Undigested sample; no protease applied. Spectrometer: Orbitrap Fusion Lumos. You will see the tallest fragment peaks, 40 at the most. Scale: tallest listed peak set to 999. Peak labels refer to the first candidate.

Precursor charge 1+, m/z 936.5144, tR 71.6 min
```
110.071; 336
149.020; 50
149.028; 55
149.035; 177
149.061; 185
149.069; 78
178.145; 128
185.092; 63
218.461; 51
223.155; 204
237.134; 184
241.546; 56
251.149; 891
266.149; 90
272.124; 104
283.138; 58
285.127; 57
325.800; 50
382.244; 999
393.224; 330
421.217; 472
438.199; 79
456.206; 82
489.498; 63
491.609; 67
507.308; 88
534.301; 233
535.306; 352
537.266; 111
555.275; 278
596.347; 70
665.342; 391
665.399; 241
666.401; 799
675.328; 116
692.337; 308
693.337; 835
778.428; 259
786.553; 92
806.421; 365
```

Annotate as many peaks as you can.
382.244 = y(3) +HLL | 665.399 = y(6) +PSV | 272.124 = b(3) +VGD | 456.206 = b(5) +PS | 555.275 = b(6) +V | 692.337 = b(7) +H | 438.199 = b(5)-H2O | 537.266 = b(6)-H2O | 421.217 = internal-PSVH | 534.301 = internal-PSVHL | 110.071 = imm. H

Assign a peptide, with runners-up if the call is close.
{"VGDPSVHLL": 0.98}

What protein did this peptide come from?
F-box/LRR-repeat protein 19 (FBXL19, Q6PCT2), residues 610 to 618.

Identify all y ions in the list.
y3 and y6.

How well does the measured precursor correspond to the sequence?
The error is -0.5 ppm, given a calculated m/z of 936.5149.